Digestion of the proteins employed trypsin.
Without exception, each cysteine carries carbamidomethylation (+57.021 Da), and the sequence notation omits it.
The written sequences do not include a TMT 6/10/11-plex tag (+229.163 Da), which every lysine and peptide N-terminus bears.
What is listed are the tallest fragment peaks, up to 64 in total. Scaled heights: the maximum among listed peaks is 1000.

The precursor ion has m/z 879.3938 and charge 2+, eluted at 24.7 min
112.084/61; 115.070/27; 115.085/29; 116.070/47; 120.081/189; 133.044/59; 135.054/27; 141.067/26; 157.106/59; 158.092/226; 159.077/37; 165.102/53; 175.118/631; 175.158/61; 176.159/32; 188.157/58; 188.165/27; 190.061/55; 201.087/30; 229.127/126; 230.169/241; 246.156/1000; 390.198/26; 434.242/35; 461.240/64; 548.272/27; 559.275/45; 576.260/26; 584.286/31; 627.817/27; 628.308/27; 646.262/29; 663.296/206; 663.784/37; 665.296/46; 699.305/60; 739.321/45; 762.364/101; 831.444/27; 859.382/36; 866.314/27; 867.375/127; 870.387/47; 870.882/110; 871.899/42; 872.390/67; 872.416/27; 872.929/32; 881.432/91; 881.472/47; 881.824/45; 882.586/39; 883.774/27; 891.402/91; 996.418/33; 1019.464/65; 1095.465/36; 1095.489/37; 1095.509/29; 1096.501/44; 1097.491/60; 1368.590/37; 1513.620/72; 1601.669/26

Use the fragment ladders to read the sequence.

Precursor m/z = 879.3938, charge = 2+, neutral mass = 1756.773 Da.

y series from the C-terminal end, starting value H2O + H+ (19.018):
y1 175.118: +156.100 = R
y2 246.156: +71.038 = A
y ion 739.321: +493.165 = an open gap
y ion 867.375: +128.054 = Q
y ion 996.418: +129.043 = E
y ion 1095.489: +99.071 = V
y ion 1368.590: +273.101 = a gap that may be C(+57.02) + L/I, or S + W (this step gives no order)
The last y ion falls 389.19 short of MH+, which corresponds to C(+57.02) with the terminal +229.16

b series from the N-terminal end, starting value H+ (1.007):
b1 390.198: +389.191 = C(+57.02) with the terminal +229.16
b2 461.240: +71.042 = A
b3 548.272: +87.032 = S
b4 663.296: +115.024 = D
b5 762.364: +99.068 = V
b6 891.402: +129.038 = E
b7 1019.464: +128.062 = Q

That gives CASDVEQ<493.165>AR; these steps do not settle the rest.

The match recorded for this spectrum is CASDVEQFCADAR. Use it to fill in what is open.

The gap of 493.165 is FC(cam)AD, calculated 493.163.
The peptide's calculated mass is 1756.771 Da.

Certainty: very strong
Fragment annotation:
y1 +R	175.118
y2 +A	246.156
y6	739.321
y7 +Q	867.375
y8 +E	996.418
y9 +V	1095.489
y12 +ASD	1368.590
b1 +C	390.198
b2 +A	461.240
b3 +S	548.272
b4 +D	663.296
b5 +V	762.364
b6 +E	891.402
b7 +Q	1019.464
y1-H2O	157.106
y1-NH3	158.092
y2-NH3	229.127
precursor-H2O++	870.387
precursor-NH3++	870.882
int. AS-H2O	141.067
int. AS	159.077
F immonium	120.081
C(cam) immonium	133.044
tag ion	230.169
y9 M+1	1096.501